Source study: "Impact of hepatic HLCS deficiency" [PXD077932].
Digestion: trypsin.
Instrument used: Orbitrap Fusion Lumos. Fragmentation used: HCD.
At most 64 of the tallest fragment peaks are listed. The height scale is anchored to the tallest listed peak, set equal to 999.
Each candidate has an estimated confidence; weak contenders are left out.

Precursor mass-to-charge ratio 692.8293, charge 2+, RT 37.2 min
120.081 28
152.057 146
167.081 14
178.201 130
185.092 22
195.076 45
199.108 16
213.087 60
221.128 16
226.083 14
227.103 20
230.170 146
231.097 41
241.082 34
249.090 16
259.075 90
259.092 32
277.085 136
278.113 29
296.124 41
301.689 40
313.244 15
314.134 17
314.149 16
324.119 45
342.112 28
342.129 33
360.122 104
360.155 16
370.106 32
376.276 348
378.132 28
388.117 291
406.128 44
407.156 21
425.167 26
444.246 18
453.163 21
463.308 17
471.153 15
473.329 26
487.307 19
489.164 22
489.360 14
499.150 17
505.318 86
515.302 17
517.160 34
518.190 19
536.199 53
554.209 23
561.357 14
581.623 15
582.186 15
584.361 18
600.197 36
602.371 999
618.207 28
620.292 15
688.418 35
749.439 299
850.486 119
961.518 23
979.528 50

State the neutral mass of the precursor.
Taking the proton mass 1.00728 off the m/z and then multiplying by 2 gives 1383.644 Da.

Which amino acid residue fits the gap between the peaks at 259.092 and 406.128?
The interval measures 147.036 and matches methionine (M) with oxidation, residue mass 147.035.

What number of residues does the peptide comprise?
Residue count: 9.

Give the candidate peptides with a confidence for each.
EEM[+15.9949]ETFPEK[+229.1629] (confidence 0.99)

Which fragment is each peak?
120.08 is immonium F | 199.11 is internal PE-CO | 227.10 is internal PE | 230.17 is whole tag | 231.10 is a2 | 241.08 is b2-H2O | 249.09 is internal EM[+15.9949]-CO | 259.08 is internal EM[+15.9949]-H2O | 259.09 is b2 | 277.09 is internal EM[+15.9949] | 342.13 is b3-CH4SO | 376.28 is y1 | 378.13 is a3 | 388.12 is b3-H2O | 406.13 is b3 | 487.31 is y2-H2O | 505.32 is y2 | 517.16 is b4-H2O | 584.36 is y3-H2O | 602.37 is y3 | 618.21 is b5-H2O | 749.44 is y4 | 850.49 is y5 | 961.52 is y6-H2O | 979.53 is y6

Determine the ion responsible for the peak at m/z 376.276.
The peak at m/z 376.276 comes from y1, that is, the last residue (K), charge 1+.